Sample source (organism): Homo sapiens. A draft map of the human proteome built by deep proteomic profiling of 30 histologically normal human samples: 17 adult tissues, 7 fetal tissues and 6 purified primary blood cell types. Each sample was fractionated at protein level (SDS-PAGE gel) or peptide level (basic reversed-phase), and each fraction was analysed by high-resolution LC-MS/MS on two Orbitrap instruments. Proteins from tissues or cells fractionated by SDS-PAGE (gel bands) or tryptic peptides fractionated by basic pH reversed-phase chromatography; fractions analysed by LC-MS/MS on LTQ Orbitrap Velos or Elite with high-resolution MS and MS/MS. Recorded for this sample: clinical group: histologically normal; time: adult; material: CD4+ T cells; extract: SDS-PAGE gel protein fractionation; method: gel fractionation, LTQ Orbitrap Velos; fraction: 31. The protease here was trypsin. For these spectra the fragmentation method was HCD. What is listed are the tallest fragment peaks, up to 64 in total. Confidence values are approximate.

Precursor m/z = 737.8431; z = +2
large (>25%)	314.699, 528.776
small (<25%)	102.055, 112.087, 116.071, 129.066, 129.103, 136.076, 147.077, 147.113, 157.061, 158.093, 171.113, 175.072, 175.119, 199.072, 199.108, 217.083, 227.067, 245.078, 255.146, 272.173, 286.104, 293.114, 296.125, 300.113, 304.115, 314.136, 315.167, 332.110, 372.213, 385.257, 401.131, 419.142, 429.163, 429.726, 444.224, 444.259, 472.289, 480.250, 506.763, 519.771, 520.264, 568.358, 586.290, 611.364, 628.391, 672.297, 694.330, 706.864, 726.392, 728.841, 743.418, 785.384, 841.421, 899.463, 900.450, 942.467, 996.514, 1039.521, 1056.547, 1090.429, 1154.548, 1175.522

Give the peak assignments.
528.776 y9++
372.213 y6++
175.119 y1
1039.521 y9-NH3
272.173 y2
628.391 y5
520.264 y9-NH3++
942.467 y8-NH3
175.072 b2
429.163 int SEDP
841.421 y7-NH3
519.771 y9-H2O++
286.104 b3-H2O
147.077 a2
385.257 y3
102.055 immonium E
611.364 y5-NH3
586.290 y10++
726.392 y6-NH3
419.142 b4
255.146 y2-NH3
332.110 int SED
743.418 y6
171.113 int PT-CO
157.061 b2-H2O
314.136 int DPT
217.083 int SE
728.841 p-H2O++
199.108 int PT
245.078 int ED
672.297 int PTDDSR
112.087 immonium R-NH3
429.726 y7++
227.067 int ED-H2O
1056.547 y9
401.131 b4-H2O
158.093 y1-NH3
199.072 int SE-H2O
1154.548 y10-NH3
304.115 b3
480.250 y8++
1090.429 b10
694.330 y12++
296.125 int DPT-H2O

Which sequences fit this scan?
SSEDPTDDSRLPR
Conf.: 0.99